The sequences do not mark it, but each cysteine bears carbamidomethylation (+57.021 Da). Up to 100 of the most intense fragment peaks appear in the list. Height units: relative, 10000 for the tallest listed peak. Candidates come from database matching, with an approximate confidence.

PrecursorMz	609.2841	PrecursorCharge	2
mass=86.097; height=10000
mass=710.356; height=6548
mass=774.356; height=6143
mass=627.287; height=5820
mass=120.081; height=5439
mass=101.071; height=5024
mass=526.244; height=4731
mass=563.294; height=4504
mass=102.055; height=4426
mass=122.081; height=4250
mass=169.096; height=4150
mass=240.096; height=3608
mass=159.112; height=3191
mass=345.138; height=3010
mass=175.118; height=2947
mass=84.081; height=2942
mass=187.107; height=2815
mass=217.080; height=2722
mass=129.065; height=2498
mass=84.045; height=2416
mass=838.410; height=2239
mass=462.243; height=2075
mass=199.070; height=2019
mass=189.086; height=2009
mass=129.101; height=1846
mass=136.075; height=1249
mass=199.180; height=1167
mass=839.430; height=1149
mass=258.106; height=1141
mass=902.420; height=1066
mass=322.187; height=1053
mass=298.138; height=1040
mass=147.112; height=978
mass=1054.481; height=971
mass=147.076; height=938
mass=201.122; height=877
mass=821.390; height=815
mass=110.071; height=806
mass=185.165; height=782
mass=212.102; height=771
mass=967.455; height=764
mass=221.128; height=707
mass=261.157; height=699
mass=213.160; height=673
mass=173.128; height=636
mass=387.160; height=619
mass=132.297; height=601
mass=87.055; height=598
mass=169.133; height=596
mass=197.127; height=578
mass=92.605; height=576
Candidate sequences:
  VSEQFTGM[Oxidation]FR 0.99
PTMs: oxidation on M8
Chemical formula: C53H80N14O17S
Precursor error: -0.8 ppm
Matched intensity: 58%
Neutral mass: 1216.554 Da
Peak labels: immonium E-H2O at 84.045; immonium Q at 101.071; immonium E at 102.055; immonium F at 120.081; a2 at 159.112; b2-H2O at 169.096; y1 at 175.118; b2 at 187.107; b3-H2O at 298.138; y2 at 322.187; internal SEQ at 345.138; y4-CH4SO at 462.243; y4 at 526.244; y5-CH4SO at 563.294; y5 at 627.287; y6-CH4SO at 710.356; y6 at 774.356; y7-CH4SO at 838.410; y7 at 902.420; y8-CH4SO at 967.455

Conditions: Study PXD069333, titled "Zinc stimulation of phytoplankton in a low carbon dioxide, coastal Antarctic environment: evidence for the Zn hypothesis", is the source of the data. Recorded for this sample: organism: marine phytoplankton community (marine metagenome); material: seawater particulate biomass on GFF filter; setting: coastal Antarctic surface ocean, shipboard incubation. The proteins underwent trypsin digestion. Spectra were acquired on Orbitrap Fusion.